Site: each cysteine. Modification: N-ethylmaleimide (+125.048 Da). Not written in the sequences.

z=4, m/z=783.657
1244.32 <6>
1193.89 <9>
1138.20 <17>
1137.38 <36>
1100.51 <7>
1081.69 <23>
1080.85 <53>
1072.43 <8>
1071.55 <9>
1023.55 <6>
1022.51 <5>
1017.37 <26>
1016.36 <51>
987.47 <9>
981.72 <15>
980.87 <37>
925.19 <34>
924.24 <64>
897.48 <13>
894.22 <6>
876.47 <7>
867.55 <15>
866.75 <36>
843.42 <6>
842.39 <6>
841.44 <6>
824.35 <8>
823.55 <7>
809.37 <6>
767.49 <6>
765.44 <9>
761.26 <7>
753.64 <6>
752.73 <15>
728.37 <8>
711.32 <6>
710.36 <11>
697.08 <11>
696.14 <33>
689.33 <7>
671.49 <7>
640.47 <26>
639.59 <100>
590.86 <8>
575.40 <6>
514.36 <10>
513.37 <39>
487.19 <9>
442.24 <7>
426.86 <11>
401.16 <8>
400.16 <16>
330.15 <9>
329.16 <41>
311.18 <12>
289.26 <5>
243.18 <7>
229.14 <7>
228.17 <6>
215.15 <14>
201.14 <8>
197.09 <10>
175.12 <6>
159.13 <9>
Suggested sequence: [Acetyl]-DGNASGTTLLEALDCILPPTRPTDKPLR
Match confidence: favoured, 80%
Alternatives: other, outside chance, 20%
Neutral mass: 3130.599 Da
Peak labels:
y1	175.12
y4	513.37
y10²⁺	590.86
y11²⁺	639.59
y12²⁺	696.14
y14²⁺	866.75
y15²⁺	924.24
y16²⁺	980.87
y17²⁺	1016.36
y18²⁺	1080.85
y19²⁺	1137.38
y20²⁺	1193.89
b2	215.15
b3	329.16
b4	400.16
b5	487.19
y18-H2O²⁺	1071.55
b2-H2O	197.09
b3-H2O	311.18
b8-H2O	728.37
b9-H2O	841.44
y13²⁺ or y19-H2O³⁺	752.73
y4+i	514.36

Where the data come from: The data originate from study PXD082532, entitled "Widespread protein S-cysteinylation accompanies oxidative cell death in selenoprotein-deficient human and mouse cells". The study covers Homo sapiens and Mus musculus. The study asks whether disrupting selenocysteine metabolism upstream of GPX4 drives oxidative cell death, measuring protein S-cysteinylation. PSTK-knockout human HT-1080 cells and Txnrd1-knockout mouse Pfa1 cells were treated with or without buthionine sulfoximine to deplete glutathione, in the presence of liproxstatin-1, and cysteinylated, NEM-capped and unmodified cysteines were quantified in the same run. The sample: extract: in-gel tryptic digest. The proteins were cleaved with trypsin. Fragment spectra were generated by HCD and measured on Orbitrap Fusion Lumos. MS2 resolution: low (0.5 m/z tolerance).